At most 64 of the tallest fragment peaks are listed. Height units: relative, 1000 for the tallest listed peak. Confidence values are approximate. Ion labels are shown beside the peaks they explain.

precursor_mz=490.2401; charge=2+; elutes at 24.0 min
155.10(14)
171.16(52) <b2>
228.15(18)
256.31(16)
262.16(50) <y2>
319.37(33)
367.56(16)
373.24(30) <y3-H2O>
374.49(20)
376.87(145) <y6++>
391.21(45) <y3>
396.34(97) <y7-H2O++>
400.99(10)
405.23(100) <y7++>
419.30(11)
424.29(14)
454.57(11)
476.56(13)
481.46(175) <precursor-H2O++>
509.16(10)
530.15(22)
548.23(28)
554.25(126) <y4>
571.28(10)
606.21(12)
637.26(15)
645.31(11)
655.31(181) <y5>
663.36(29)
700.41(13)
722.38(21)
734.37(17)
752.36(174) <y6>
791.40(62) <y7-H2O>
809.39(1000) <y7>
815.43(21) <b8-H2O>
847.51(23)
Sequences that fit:
1. GIGPTYEDK - very strong, 99%
PTMs: none | Chemical formula: C43H66N10O16 | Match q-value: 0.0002

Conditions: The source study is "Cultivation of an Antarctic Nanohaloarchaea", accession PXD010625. Experimental condition: run type: fraction series; organism: Candidatus Nanohaloarchaeum antarcticus with Halorubrum lacusprofundi (enrichment co-culture); material: cells (whole cell protein extract); extract: SDS-PAGE gel slice, in-gel trypsin digest; fraction: gel slice 52-95 kDa. Proteins were digested with trypsin. The instrument used was Orbitrap Fusion Lumos. Fragments were measured at unit resolution, so match them within 0.5 m/z.